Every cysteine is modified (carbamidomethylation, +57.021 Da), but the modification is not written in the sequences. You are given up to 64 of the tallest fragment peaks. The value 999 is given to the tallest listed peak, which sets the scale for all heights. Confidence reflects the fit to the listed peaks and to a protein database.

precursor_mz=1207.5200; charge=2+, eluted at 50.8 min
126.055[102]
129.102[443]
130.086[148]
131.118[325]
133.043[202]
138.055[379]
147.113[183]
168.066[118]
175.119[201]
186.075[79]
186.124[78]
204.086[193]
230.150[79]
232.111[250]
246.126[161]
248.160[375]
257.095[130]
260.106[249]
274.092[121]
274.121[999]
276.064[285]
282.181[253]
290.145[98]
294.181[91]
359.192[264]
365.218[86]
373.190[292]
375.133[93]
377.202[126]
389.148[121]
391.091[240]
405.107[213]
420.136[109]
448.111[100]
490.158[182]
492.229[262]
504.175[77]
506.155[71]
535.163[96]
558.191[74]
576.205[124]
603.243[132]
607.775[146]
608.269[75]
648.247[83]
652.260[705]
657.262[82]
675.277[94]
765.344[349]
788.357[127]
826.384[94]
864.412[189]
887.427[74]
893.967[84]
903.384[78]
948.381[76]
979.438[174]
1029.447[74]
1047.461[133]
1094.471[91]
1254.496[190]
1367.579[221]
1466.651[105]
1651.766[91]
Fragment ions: 147.113 (y1 +K); 248.160 (y2 +T); 377.202 (y3 +E); 492.229 (y4 +D); 652.260 (y5 +C); 765.344 (y6 +I); 864.412 (y7 +V); 979.438 (y8 +D); 1094.471 (y9 +D); 1254.496 (y10 +C); 1367.579 (y11 +L); 1466.651 (y12 +V); 1651.766 (y14 +GK); 826.384 (y14^2); 274.121 (b2 +IC); 373.190 (b3 +V); 648.247 (b5 +CD); 1047.461 (b9); 129.102 (y1-H2O); 130.086 (y1-NH3); 230.150 (y2-H2O); 359.192 (y3-H2O); 1029.447 (b9-H2O); 246.126 (a2); 186.124 (int. GK); 232.111 (int. CV-CO); 260.106 (int. CV); 276.064 (int. CD); 375.133 (int. VCD); 389.148 (int. LCD); 391.091 (int. CDN[+0.9840]); 405.107 (int. CDE); 420.136 (int. CVC); 448.111 (int. CDN[+0.9840]G); 490.158 (int. VCDN[+0.9840]); 504.175 (int. LCDD); 506.155 (int. CDET); 535.163 (int. CVCD); 133.043 (imm C(cam))
Possible identities:
1. ICVCDN[+0.9840]GKVLCDDVICDETK [99%]
Elemental formula: C96H160N26O38S4; Calculated mass: 2413.0270 Da; Precursor error: -0.6 ppm; Matched intensity: 71%; Backbone bonds with an ion: 16 of 19; Protein: Collagen alpha-1(I) chain (COL1A1, P02452); Residues: 60-79

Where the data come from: Organism: Homo sapiens. Recorded for this sample: material: cell culture supernatant; extract: secreted protein fraction; treatment: interleukin 1-beta; method: data-dependent LC-MS/MS, Q Exactive, label-free. The peptides result from digestion with trypsin. Fragmentation: HCD.